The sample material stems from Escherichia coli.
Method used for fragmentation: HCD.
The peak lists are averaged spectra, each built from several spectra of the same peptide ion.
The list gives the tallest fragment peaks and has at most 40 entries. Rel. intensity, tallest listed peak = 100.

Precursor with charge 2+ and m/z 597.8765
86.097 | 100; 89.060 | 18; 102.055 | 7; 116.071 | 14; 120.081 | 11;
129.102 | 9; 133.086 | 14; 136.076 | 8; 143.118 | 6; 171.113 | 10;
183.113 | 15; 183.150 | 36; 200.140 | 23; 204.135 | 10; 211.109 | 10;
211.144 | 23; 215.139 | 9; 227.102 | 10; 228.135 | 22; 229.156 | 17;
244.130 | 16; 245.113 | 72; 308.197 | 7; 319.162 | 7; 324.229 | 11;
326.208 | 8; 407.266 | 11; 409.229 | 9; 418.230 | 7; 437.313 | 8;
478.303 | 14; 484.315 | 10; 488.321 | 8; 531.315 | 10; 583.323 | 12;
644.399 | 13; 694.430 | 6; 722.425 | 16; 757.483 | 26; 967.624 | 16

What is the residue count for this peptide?
Residue count: 11.

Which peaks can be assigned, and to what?
204.135 y2 +GK
319.162 y3 +D
418.230 y4 +V
531.315 y5 +L
644.399 y6 +L
757.483 y7 +L
967.624 y9 +PI
484.315 y9 2+
228.135 b2 +LN
129.102 y1-H2O
211.109 b2-NH3
200.140 a2
324.229 int PIL
437.313 int PILL
86.097 imm L/I

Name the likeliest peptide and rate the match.
* LNPILLLVDGK, 99%

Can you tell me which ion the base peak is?
The ion imm L/I gives the peak at m/z 86.097; it corresponds to the immonium ion of leucine or isoleucine.